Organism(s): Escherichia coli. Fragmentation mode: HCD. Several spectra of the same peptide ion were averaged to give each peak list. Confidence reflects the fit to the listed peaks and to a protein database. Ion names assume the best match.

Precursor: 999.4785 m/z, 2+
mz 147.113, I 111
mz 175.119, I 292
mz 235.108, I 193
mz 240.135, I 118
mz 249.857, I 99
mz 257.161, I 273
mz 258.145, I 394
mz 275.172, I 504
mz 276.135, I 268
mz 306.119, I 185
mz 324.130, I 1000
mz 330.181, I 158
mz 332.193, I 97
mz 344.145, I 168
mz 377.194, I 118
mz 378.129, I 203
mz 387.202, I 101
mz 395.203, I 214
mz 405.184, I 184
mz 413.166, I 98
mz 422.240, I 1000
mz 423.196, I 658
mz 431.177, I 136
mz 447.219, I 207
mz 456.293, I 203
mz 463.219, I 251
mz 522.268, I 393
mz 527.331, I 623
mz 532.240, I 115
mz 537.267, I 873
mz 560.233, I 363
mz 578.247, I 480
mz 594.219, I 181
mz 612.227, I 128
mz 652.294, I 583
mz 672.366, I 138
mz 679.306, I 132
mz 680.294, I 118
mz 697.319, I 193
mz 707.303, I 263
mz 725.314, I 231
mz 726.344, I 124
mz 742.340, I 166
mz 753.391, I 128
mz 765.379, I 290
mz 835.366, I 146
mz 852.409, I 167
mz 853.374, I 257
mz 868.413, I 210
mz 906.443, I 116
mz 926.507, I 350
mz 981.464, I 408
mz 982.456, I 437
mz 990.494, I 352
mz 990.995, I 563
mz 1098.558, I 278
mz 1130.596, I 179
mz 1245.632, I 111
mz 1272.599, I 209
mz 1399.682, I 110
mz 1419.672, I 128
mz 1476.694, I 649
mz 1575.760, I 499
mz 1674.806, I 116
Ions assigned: 175.119 (y1) | 456.293 (y4) | 527.331 (y5) | 926.507 (y9) | 1098.558 (y11) | 1272.599 (y12) | 1419.672 (y13) | 1476.694 (y14) | 1575.760 (y15) | 906.443 (y17²⁺) | 324.130 (b3) | 423.196 (b4) | 522.268 (b5) | 306.119 (b3-H2O) | 405.184 (b4-H2O) | 395.203 (a4) | 240.135 (APA internal)
Possible identities:
- EGHVVGFM[Carbamyl]GDGINDAPALR (99%)
Chemical formula: C85H132N26O28S; Intensity explained: 34%; Backbone bonds with an ion: 11 of 18; Species: Escherichia coli